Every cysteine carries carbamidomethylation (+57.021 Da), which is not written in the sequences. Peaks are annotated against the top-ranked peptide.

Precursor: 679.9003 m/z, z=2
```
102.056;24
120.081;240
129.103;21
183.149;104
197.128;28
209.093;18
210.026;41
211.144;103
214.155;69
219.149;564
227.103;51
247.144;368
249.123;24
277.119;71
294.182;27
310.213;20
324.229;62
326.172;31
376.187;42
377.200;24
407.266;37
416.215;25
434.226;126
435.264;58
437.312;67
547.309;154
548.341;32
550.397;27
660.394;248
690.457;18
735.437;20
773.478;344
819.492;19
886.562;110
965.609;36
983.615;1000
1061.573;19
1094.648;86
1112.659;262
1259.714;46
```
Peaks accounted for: -
Proposed peptides: no peptide assigned

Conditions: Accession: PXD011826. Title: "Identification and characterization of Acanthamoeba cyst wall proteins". The sample analysed here came from Acanthamoeba castellanii str. Neff. Conditions of this sample: strain: Neff; material: purified mature cyst walls. Cleavage enzyme: trypsin.